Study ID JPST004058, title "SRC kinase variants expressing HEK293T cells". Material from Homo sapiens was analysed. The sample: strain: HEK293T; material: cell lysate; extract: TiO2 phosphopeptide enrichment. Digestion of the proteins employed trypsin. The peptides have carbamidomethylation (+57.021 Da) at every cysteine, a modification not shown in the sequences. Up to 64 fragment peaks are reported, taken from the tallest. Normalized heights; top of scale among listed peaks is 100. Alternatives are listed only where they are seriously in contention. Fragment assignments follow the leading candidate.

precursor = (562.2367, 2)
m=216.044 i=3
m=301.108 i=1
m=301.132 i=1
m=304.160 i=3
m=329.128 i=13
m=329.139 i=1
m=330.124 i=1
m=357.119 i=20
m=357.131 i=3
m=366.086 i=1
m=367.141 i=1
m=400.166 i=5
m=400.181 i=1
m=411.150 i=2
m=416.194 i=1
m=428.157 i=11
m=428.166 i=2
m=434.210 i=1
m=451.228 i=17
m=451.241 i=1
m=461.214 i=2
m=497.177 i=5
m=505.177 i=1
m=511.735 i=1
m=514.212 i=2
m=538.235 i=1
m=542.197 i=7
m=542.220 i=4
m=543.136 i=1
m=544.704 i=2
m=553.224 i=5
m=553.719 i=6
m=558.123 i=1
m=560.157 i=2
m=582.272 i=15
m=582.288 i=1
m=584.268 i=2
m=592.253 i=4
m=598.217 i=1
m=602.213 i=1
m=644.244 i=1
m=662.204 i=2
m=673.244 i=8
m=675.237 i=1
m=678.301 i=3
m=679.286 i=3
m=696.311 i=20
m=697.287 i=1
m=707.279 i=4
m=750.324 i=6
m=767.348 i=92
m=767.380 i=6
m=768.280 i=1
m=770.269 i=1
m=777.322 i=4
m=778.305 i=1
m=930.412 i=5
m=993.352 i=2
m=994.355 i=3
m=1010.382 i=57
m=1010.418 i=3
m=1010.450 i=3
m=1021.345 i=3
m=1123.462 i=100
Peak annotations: 304.160 (y_2) | 451.228 (y_3) | 582.272 (y_4) | 696.311 (y_5) | 767.348 (y_6) | 1010.382 (y_7) | 357.119 (b_2) | 428.157 (b_3) | 542.197 (b_4) | 673.244 (b_5) | 678.301 (y_5-H2O) | 679.286 (y_5-NH3) | 750.324 (y_6-NH3) | 993.352 (y_7-NH3) | 497.177 (y_7-NH3^2) | 329.128 (a_2) | 400.166 (a_3) | 553.224 (precursor-H2O^2) | 553.719 (precursor-NH3^2) | 1123.462 (precursor) | 560.157 (internal Y[Phospho]ANM)
Match: LY[Phospho]ANMFER
Confidence: 99%
PTMs: phosphorylation on Y2
Explained intensity: 82%
Bond coverage: 6 of 7
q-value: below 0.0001
Source protein: Peptidyl-prolyl cis-trans isomerase FKBP4 (FKBP4, Q02790)
Taxon: Homo sapiens
Residues the ladder does not order: E7-R8